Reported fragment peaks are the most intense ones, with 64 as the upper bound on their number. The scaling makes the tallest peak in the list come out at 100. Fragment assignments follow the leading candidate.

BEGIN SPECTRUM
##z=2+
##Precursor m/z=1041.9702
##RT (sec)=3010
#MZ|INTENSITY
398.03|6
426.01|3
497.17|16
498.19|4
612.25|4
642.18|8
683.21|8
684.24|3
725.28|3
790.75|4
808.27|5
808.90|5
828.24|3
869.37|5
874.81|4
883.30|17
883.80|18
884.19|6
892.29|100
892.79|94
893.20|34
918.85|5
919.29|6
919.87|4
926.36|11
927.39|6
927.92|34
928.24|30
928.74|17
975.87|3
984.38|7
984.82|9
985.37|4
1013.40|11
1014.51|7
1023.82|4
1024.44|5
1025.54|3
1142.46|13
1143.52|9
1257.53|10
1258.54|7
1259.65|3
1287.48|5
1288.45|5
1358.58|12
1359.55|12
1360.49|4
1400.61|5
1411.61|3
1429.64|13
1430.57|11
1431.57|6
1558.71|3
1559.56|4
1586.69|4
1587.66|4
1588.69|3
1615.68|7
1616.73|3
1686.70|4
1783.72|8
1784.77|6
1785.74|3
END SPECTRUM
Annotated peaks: y4 at 398.03, y6 +DV at 612.25, y7 +A at 683.21, y8 +W at 869.37, y9 +G at 926.36, y10 +S at 1013.40, y11 +E at 1142.46, y12 +D at 1257.53, y13 +T at 1358.58, y14 +A at 1429.64, y15 +E at 1558.71, y16 +G at 1615.68, y17 +A at 1686.70, y18 +P at 1783.72, y18(2+) at 892.29, y19(2+) +A at 927.92, y20(2+) +I at 984.82, b8 at 725.28, b14 at 1400.61, b16 +AD at 1586.69, y14-H2O at 1411.61, y18-H2O(2+) at 883.30, y19-H2O(2+) at 918.85, y5 or a6 at 497.17, y7 isotope at 684.24, y9 isotope at 927.39, y10 isotope at 1014.51, y11 isotope at 1143.52, y12 isotope at 1258.54, y13 isotope at 1359.55, y14 isotope at 1430.57, b16 isotope at 1587.66, y16 isotope at 1616.73, y18 isotope at 1784.77
Suggested sequence: DIAPAGEATDESGWADVGHGK (0.99)
PTMs: none; Theoretical neutral mass: 2081.9290 Da; Intensity explained: 56%; Neutral mass: 2081.926 Da; Residues the ladder does not order: G18-K21

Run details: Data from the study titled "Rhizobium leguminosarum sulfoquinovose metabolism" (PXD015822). The sample material stems from Rhizobium cf. leguminosarum. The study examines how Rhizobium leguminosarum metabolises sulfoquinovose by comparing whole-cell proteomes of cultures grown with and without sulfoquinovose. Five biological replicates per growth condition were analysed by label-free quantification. The protein sample was treated with trypsin for digestion. Instrument: LTQ Orbitrap Elite (fragmentation by CID). The fragment scans are low resolution (about ±0.5 m/z).